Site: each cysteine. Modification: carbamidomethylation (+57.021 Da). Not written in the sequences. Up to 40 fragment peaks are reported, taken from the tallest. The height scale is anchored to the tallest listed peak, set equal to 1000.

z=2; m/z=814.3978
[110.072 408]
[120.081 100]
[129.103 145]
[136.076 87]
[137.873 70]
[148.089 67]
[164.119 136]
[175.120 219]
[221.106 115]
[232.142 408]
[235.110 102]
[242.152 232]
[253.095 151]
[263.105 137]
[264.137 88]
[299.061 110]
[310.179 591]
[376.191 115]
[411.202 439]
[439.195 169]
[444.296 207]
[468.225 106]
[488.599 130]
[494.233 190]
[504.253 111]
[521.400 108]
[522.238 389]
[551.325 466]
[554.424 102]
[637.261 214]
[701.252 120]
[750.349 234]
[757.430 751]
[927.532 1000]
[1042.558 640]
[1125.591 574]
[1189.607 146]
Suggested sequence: VSDHM[Oxidation]DLGPSELVGR - 0.99
Precursor mass error: +8.5 ppm
Backbone bonds with an ion: 7 of 14
Protein's organism: Homo sapiens
Neutral mass: 1626.781 Da
Fragment annotation: {"110.072": "Imm-H", "175.120": "y(1)+", "232.142": "y(2)+", "253.095": "internal-DH", "411.202": "a(4)+", "439.195": "b(4)+", "444.296": "y(4)+", "522.238": "b(5)-CH4SO+", "637.261": "b(6)-CH4SO+", "701.252": "b(6)+", "750.349": "b(7)-CH4SO+", "757.430": "y(7)+", "927.532": "y(9)+", "1042.558": "y(10)+", "1125.591": "y(11)-CH4SO+", "1189.607": "y(11)+"}

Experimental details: Source organism: Homo sapiens. The proteins had been digested by trypsin. MS2 fragmentation method: HCD.